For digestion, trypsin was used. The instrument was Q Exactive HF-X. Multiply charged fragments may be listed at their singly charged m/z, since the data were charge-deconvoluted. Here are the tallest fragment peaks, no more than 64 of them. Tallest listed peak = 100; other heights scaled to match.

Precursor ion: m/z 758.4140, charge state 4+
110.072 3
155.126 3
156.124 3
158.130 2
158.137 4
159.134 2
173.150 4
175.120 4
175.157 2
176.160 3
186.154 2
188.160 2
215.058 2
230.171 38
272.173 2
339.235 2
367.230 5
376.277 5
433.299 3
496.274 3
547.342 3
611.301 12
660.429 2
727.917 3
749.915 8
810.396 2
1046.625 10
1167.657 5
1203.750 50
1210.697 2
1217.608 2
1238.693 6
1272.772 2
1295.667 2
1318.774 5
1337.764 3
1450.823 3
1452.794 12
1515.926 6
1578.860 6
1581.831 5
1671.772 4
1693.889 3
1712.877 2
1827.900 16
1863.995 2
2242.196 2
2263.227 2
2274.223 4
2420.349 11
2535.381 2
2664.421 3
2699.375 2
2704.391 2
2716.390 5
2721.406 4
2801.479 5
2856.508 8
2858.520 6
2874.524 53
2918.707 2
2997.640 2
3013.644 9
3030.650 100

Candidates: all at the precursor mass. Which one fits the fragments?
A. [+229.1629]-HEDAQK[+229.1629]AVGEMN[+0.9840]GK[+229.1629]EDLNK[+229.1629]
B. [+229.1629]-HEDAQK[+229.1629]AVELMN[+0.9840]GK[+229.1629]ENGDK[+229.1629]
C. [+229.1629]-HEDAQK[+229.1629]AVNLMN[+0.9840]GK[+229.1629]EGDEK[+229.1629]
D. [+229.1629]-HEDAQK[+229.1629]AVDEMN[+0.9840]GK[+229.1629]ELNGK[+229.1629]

Candidate D.

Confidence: 99%
Marked peaks: 110.07 is imm H; 230.17 is tag ion; 339.24 is a1; 367.23 is b1; 376.28 is y1; 433.30 is y2; 496.27 is b2; 547.34 is y3; 611.30 is b3; 660.43 is y4; 810.40 is b5; 1167.66 is b6; 1203.75 is y7; 1210.70 is a7; 1238.69 is b7; 1318.77 is y8; 1337.76 is b8; 1452.79 is b9; 1578.86 is y10; 1581.83 is b10; 1693.89 is y11; 1712.88 is b11; 1827.90 is b12; 1864.00 is y13; 2242.20 is b14; 2420.35 is y16; 2535.38 is y17; 2664.42 is y18; 3030.65 is parent